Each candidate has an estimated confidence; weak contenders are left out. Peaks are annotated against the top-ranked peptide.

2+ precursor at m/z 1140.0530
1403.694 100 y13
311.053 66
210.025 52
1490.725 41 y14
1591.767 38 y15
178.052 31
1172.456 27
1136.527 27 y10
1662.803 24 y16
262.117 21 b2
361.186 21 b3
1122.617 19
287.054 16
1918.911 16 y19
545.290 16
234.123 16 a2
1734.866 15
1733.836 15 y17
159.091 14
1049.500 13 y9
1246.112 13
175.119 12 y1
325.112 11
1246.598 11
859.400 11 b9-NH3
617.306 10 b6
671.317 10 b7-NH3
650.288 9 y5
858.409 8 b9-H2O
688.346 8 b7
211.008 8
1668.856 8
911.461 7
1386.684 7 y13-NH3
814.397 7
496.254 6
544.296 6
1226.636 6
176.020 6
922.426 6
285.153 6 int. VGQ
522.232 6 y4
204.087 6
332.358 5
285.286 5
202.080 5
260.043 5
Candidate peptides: {"NFVGQAATSPGISGQTIQESMR": "99%"}
Elemental formula: C95H155N29O34S
Theoretical neutral mass: 2278.1012 Da
Cleavages seen: 12 of 21
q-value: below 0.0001

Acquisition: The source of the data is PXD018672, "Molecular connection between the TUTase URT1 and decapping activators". The analysed material came from Arabidopsis thaliana. Anti-myc or anti-GFP magnetic bead IP from flower extracts, formaldehyde crosslinking in some; trypsin digestion; nanoLC-MS/MS on Q Exactive+ or TripleTOF 5600; spectral count quantification. For digestion, trypsin was used.